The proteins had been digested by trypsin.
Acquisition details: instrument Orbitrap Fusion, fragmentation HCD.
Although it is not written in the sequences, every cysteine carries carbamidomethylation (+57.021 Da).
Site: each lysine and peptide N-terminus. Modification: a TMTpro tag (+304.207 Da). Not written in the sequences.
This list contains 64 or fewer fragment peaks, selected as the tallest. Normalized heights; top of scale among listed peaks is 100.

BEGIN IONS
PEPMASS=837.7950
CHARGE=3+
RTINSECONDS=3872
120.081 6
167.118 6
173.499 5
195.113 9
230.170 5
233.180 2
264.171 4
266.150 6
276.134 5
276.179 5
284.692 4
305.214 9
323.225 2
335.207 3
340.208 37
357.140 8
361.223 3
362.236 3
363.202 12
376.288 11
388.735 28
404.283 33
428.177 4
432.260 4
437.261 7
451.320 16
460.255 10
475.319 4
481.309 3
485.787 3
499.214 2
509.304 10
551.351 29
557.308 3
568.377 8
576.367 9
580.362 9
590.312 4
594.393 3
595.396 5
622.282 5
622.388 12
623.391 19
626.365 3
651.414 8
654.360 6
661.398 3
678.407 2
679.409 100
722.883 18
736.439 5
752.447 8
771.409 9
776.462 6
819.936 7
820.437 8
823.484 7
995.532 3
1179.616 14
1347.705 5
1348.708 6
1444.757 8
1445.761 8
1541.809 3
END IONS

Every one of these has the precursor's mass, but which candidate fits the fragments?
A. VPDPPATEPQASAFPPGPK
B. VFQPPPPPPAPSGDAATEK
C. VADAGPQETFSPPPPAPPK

Candidate B.

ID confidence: 99%
Interpreted peaks: y1 = 451.320, y2 = 580.362, y4 = 752.447, y5 = 823.484, y7 = 995.532, y9 = 1179.616, y9++ = 590.312, y11 = 1347.705, y12 = 1444.757, y12++ = 722.883, y13 = 1541.809, y13++ = 771.409, y14++ = 819.936, b1 = 404.283, b2 = 551.351, b3 = 679.409, b4 = 776.462, b3-H2O = 661.398, a1 = 376.288, a3 = 651.414, internal-PP-CO = 167.118, internal-PP = 195.113, internal-PPA = 266.150, internal-FQ = 276.134, internal-PSGD = 357.140, internal-PPPA = 363.202, internal-PSGDA = 428.177, internal-PPPPA = 460.255, internal-PSGDAA = 499.214, internal-PPPPPA = 557.308, immonium F = 120.081, tag ion = 305.214, y14++ M+1 = 820.437, y11 M+1 = 1348.708, y12 M+1 = 1445.761